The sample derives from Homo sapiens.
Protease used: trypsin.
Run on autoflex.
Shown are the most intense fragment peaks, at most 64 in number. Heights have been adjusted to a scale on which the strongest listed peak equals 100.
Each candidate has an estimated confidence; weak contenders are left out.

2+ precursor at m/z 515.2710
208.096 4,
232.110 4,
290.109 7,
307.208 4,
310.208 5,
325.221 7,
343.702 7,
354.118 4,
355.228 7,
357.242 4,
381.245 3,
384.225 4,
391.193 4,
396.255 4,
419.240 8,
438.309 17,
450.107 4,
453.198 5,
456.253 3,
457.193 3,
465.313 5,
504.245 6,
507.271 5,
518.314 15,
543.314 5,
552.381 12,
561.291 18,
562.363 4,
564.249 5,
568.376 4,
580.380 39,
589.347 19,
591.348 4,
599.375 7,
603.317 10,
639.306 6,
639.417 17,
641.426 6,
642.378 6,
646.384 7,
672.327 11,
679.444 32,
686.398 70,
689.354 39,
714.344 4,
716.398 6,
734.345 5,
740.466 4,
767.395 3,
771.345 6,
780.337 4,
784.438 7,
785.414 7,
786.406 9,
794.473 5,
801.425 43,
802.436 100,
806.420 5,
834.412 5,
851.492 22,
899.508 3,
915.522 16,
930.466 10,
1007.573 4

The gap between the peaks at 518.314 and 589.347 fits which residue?
The two peaks differ by 71.033; this matches alanine (A), residue mass 71.037.

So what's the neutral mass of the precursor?
Taking the proton mass 1.00728 off the m/z and then multiplying by 2 gives 1028.527 Da.

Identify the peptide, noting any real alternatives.
VEDPAVIMR (0.99)

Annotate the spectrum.
y6²⁺ (343.702); int PAVI (381.245); y3 (419.240); y4 (518.314); y5 (589.347); y6 (686.398); y7 (801.425); y8 (930.466)